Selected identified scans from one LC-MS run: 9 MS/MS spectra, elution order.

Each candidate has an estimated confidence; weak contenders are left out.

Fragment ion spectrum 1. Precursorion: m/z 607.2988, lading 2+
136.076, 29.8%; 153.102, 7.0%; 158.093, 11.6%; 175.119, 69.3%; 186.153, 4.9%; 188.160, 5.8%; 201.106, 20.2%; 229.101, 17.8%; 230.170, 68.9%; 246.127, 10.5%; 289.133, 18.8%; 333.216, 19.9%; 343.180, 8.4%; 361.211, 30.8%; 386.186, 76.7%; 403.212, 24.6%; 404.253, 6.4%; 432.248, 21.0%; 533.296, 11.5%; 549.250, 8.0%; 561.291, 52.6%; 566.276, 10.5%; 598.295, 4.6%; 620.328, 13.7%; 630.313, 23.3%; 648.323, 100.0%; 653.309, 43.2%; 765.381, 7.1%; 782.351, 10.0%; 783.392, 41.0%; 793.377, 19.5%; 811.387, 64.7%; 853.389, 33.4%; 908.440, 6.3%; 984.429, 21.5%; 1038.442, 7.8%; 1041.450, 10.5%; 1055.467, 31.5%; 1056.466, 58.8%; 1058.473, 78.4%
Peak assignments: {"648.323": "b4", "386.186": "y3-NH3", "175.119": "y1", "230.170": "tag ion", "811.387": "b5", "561.291": "b3", "653.309": "y5", "783.392": "a5", "853.389": "y7", "361.211": "b1", "136.076": "Y immonium", "403.212": "y3", "630.313": "b4-H2O", "432.248": "b2", "201.106": "internal PM-CO", "333.216": "a1", "793.377": "b5-H2O", "289.133": "y2-NH3", "229.101": "internal PM", "620.328": "a4", "158.093": "y1-NH3", "533.296": "a3", "566.276": "y4", "782.351": "y6", "549.250": "y4-NH3", "404.253": "a2", "908.440": "b6", "598.295": "precursor-H2O++"}
Shortlist: {"[+229.1629]-MAESYPMR": 0.99}
Molecular formula: C49[13C]4H85N12[15N]O15S2
Bond coverage: 7 of 7
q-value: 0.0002

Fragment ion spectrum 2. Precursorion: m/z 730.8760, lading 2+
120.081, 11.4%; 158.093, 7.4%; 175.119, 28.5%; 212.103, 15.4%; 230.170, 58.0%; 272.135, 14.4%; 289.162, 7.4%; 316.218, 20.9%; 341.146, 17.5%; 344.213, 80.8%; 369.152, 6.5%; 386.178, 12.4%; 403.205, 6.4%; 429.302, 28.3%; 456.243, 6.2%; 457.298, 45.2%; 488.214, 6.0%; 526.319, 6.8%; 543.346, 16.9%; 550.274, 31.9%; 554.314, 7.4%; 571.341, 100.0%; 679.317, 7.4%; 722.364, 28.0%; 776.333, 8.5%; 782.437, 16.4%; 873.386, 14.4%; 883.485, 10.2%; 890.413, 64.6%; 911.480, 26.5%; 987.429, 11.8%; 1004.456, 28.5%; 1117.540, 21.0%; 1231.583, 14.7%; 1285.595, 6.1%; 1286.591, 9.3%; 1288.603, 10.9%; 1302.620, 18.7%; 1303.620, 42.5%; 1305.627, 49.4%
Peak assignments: {"571.341": "b3", "344.213": "b1", "890.413": "y7", "230.170": "tag ion", "457.298": "b2", "550.274": "y4", "1004.456": "y8", "175.119": "y1", "429.302": "a2", "722.364": "precursor-NH3++", "911.480": "b6", "1117.540": "y9", "316.218": "a1", "341.146": "internal PNE", "543.346": "a3", "782.437": "b5", "212.103": "internal NP", "873.386": "y7-NH3", "272.135": "y2-NH3", "386.178": "y3-NH3", "987.429": "y8-NH3", "120.081": "F immonium", "883.485": "a6", "776.333": "y6-NH3", "289.162": "y2", "554.314": "b3-NH3", "158.093": "y1-NH3", "679.317": "y5", "403.205": "y3", "488.214": "internal PNEF"}
Shortlist: {"[+229.1629]-NLNPNEFNNR": 0.99}
Molecular formula: C59[13C]4H98N19[15N]O20
Bond coverage: 8 of 9
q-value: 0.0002

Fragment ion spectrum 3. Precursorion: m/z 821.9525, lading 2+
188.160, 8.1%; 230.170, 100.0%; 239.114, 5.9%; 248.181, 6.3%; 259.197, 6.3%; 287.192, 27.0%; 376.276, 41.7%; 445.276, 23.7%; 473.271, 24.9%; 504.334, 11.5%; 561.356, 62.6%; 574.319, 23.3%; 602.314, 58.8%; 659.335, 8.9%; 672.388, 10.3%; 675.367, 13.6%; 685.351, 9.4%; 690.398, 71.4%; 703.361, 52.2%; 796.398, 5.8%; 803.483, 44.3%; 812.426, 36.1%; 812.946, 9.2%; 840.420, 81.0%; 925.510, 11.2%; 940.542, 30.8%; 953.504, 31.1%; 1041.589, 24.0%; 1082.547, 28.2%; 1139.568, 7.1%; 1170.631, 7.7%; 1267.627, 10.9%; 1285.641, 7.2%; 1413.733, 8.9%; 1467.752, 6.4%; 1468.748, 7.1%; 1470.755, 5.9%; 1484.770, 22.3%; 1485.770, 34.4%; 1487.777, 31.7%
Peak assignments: {"230.170": "tag ion", "840.420": "b5", "690.398": "y4", "561.356": "y3", "602.314": "b3", "703.361": "b4", "803.483": "y5", "376.276": "y1", "812.426": "a5", "953.504": "b6", "940.542": "y6", "1082.547": "b7", "287.192": "b1", "473.271": "b2", "1041.589": "y7", "445.276": "a2", "574.319": "a3", "675.367": "a4", "504.334": "y2", "925.510": "a6", "1267.627": "b9", "672.388": "y4-H2O", "685.351": "b4-H2O", "812.946": "precursor-H2O++", "1170.631": "y8", "1139.568": "b8", "259.197": "a1", "239.114": "internal TH"}
Shortlist: {"[+229.1629]-GWETHIEGQK[+229.1629]": 0.99}
Molecular formula: C68[13C]8H117N17[15N]2O21
Bond coverage: 9 of 9
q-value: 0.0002

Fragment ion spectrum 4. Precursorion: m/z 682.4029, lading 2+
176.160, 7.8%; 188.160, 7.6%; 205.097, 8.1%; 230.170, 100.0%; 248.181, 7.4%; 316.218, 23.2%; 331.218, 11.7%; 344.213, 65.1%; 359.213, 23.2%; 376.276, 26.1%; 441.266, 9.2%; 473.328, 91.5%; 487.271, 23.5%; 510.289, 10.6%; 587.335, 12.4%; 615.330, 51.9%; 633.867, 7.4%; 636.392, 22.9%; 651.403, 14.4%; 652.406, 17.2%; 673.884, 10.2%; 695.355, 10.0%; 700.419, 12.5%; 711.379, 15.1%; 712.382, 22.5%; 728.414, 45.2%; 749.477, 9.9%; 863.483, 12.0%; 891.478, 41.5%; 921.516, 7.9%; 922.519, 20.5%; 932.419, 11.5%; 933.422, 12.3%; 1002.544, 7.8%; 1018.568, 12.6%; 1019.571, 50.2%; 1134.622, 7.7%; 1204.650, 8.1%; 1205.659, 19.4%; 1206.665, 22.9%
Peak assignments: {"230.170": "tag ion", "473.328": "y2", "615.330": "b3", "728.414": "b4", "891.478": "b5", "376.276": "y1", "487.271": "b2", "359.213": "b1", "636.392": "y3", "700.419": "a4", "587.335": "a3", "863.483": "a5", "331.218": "a1", "673.884": "precursor-NH3++", "749.477": "y4"}
Shortlist: {"[+229.1629]-EQQLYPK[+229.1629]": 0.99}
Molecular formula: C57[13C]8H104N12[15N]2O17
Bond coverage: 6 of 6
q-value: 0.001

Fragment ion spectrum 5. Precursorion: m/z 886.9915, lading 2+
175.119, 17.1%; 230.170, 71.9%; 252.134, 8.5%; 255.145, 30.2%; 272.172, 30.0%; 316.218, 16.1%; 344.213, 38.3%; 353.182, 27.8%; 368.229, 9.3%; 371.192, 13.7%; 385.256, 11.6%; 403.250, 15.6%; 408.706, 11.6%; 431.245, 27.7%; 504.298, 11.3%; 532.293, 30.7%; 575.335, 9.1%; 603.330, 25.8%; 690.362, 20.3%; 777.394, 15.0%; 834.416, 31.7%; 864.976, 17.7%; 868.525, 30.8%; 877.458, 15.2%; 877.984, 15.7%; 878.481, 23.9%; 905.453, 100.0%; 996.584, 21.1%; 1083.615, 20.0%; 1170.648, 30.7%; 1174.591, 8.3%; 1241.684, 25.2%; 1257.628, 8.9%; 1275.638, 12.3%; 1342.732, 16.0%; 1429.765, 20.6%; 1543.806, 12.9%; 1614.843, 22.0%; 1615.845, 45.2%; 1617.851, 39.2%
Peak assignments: {"905.453": "b8", "230.170": "tag ion", "344.213": "b1", "834.416": "b7", "868.525": "y8", "532.293": "b3", "1170.648": "y12", "255.145": "y2-NH3", "272.172": "y2", "431.245": "b2", "603.330": "b4", "1241.684": "y13", "878.481": "precursor-NH3++", "996.584": "y10", "1429.765": "y15", "690.362": "b5", "1083.615": "y11", "175.119": "y1", "316.218": "a1", "1342.732": "y14", "877.984": "precursor-H2O++", "403.250": "a2", "877.458": "a8", "777.394": "b6", "371.192": "internal PTAT", "1275.638": "b12", "385.256": "y3", "504.298": "a3", "368.229": "y3-NH3", "575.335": "a4", "1257.628": "b12-H2O", "1174.591": "b11"}
Shortlist: {"[+229.1629]-NSTASSGAPTATILPR": 0.99}
Molecular formula: C72[13C]4H130N21[15N]O26
Bond coverage: 13 of 15
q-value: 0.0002

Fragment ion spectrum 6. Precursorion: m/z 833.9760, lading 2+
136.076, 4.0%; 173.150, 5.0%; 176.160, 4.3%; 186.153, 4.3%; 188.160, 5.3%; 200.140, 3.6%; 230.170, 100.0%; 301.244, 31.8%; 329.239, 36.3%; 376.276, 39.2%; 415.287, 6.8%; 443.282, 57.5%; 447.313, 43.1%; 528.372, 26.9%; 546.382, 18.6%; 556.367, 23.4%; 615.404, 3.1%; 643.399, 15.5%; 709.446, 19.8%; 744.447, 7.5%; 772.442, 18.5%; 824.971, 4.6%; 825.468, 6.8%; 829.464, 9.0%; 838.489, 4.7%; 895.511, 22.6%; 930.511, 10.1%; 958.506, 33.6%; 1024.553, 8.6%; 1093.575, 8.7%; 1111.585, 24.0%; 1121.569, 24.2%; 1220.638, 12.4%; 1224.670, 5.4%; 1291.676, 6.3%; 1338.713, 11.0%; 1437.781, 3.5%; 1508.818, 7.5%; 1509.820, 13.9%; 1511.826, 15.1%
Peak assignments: {"230.170": "tag ion", "443.282": "b2", "447.313": "y2", "376.276": "y1", "329.239": "b1", "958.506": "b7", "301.244": "a1", "528.372": "a3", "1121.569": "b8", "1111.585": "y8", "556.367": "b3", "895.511": "y6", "709.446": "y4", "546.382": "y3", "772.442": "b5", "643.399": "b4", "1220.638": "b9", "1338.713": "y10", "930.511": "a7", "829.464": "b6", "1093.575": "y8-H2O", "1024.553": "y7", "744.447": "a5", "415.287": "a2", "825.468": "precursor-NH3++", "1291.676": "b10", "1224.670": "y9", "838.489": "y5", "824.971": "precursor-H2O++", "136.076": "Y immonium", "615.404": "a4"}
Shortlist: {"[+229.1629]-VNISEGEYVAK[+229.1629]": 0.99}
Molecular formula: C69[13C]8H125N15[15N]2O23
Bond coverage: 10 of 10
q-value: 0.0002

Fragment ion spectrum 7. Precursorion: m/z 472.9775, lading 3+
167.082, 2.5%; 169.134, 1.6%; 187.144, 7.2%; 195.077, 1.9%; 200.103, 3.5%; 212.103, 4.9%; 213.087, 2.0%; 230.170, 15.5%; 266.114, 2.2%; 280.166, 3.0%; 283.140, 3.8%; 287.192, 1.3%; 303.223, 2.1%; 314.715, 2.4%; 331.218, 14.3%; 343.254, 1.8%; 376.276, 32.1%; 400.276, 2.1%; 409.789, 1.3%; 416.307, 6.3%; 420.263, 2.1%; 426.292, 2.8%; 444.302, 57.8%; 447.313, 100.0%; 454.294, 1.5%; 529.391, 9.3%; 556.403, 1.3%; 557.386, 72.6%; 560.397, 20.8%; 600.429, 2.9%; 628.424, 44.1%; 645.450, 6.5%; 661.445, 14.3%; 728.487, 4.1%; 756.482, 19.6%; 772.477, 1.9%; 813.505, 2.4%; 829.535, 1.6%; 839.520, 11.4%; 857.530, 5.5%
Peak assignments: {"447.313": "y2", "557.386": "b3", "444.302": "b2", "628.424": "b4", "376.276": "y1", "560.397": "y3", "756.482": "b5", "230.170": "tag ion", "331.218": "b1", "661.445": "y4", "839.520": "b6-H2O", "529.391": "a3", "416.307": "a2", "857.530": "b6", "728.487": "a5", "200.103": "internal AQ", "600.429": "a4", "426.292": "b2-H2O", "303.223": "a1", "772.477": "y5-NH3", "829.535": "a6"}
Shortlist: {"[+229.1629]-TLIAQTIAK[+229.1629]": 0.99}
Molecular formula: C59[13C]8H119N13[15N]2O17
Bond coverage: 8 of 8
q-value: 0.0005

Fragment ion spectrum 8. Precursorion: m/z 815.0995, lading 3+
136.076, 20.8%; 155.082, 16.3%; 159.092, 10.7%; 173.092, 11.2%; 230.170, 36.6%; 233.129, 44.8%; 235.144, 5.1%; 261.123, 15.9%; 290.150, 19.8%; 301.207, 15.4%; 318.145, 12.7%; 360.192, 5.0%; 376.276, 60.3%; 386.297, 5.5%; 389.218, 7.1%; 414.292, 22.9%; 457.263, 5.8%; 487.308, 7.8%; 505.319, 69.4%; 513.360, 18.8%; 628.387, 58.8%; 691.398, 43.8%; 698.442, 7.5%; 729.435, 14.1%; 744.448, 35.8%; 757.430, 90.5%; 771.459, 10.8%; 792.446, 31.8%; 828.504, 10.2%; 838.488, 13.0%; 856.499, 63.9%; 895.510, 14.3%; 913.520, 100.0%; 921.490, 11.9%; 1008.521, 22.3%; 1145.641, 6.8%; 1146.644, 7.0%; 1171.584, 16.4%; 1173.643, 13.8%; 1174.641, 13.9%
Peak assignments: {"913.520": "b7", "757.430": "b5", "505.319": "y2", "856.499": "b6", "376.276": "y1", "628.387": "b4", "233.129": "internal PY-CO", "691.398": "y3", "230.170": "tag ion", "792.446": "y4", "414.292": "b2", "1008.521": "y6", "136.076": "Y immonium", "513.360": "b3", "1171.584": "y7", "155.082": "internal GP", "261.123": "internal PY", "301.207": "b1", "895.510": "b7-H2O", "729.435": "a5", "1174.641": "b9 isotope", "1173.643": "b9", "838.488": "b6-H2O", "318.145": "internal GPY", "921.490": "y5", "159.092": "W immonium", "828.504": "a6", "487.308": "y2-H2O", "1146.644": "a9 isotope", "1145.641": "a9", "386.297": "a2", "360.192": "internal PYV"}
Shortlist: {"[+229.1629]-AIVDEVGPYVYSETWEK[+229.1629]": 0.99}
Molecular formula: C108[13C]8H173N21[15N]2O34
Bond coverage: 15 of 16
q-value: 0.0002

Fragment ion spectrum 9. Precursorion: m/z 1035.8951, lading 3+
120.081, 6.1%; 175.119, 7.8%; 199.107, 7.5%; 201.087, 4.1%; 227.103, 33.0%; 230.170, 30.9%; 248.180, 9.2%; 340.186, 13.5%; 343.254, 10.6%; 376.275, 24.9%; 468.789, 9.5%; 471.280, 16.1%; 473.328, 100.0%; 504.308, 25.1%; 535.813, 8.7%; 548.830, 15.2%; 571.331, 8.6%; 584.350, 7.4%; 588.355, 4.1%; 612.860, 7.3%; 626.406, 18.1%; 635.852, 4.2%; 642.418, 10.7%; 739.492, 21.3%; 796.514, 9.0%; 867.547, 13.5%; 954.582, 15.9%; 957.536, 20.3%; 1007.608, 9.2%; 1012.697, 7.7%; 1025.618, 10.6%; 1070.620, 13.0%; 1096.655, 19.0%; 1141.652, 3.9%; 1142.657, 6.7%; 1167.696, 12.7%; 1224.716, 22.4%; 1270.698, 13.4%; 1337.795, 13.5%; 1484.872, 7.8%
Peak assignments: {"473.328": "y2", "230.170": "tag ion", "376.275": "y1", "957.536": "b7", "1270.698": "b10", "1070.620": "b8", "642.418": "b3", "343.254": "b1", "571.331": "y3-NH3", "120.081": "F immonium", "588.355": "y3", "1141.652": "b9"}
Shortlist: {"[+229.1629]-IWISNGGIAEIMTVFAQTEQVDPK[+229.1629]": 0.90}
Molecular formula: C135[13C]8H227N31[15N]2O41S
Bond coverage: 9 of 23
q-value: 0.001

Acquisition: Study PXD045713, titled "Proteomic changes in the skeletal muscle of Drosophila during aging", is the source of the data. Sample: Drosophila melanogaster. Proteins were cut into peptides with trypsin. Measured on Orbitrap Fusion (HCD).